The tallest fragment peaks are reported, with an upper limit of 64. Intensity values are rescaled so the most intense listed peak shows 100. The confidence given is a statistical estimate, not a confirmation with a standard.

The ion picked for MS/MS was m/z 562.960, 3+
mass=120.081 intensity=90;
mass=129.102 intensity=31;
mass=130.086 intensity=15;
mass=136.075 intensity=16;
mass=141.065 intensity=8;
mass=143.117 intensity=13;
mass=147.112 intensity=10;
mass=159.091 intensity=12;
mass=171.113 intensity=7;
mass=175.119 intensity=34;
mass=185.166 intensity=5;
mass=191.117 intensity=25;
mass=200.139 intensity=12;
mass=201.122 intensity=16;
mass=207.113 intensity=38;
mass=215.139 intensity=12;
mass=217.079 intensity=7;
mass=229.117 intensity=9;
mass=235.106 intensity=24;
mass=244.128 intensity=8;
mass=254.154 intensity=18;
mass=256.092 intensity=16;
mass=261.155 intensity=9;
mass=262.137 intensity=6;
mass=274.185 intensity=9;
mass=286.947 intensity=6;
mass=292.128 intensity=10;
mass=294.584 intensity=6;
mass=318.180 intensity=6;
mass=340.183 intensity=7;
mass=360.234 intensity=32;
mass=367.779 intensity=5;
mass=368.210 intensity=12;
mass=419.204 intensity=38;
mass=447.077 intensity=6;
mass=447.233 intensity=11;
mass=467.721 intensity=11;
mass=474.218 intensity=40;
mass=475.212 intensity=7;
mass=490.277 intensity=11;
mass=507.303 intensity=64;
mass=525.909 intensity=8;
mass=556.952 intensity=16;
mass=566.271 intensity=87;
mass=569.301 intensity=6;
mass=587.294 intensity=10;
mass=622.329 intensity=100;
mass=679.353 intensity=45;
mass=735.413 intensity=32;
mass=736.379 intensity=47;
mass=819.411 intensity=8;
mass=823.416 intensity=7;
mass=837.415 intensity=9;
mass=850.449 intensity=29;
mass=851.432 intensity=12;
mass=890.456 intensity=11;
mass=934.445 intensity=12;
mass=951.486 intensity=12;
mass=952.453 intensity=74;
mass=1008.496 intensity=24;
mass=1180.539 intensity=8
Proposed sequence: RFDFLGTDIDFGKR
Estimated probability: 0.99
Not ruled out: none found
Mods: none; Elemental formula: C77H115N21O22; Cleavages seen: 10 of 13; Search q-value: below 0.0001; Precursor neutral mass: 1685.858 Da
Marked peaks: 622.33 is y5; 120.08 is immonium F; 566.27 is b4; 952.45 is b8; 507.30 is y4; 736.38 is b6; 679.35 is b5; 419.20 is b3; 175.12 is y1; 360.23 is y3; 735.41 is y6; 850.45 is y7; 1008.50 is y9; 254.15 is y4++; 201.12 is DI-CO internal; 556.95 is precursor-H2O+++; 143.12 is LG-CO internal; 934.45 is b8-H2O; 951.49 is y8; 368.21 is y6++; 467.72 is b8-H2O++; 490.28 is y4-NH3; 229.12 is DI internal; 837.42 is b7; 819.41 is b7-H2O; 171.11 is LG internal; 340.18 is b5++; 318.18 is FLG internal

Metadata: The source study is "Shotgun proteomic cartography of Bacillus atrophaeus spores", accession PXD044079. Sample organism: Bacillus atrophaeus ATCC 9372. The proteins underwent trypsin digestion. Data acquired on Q Exactive HF.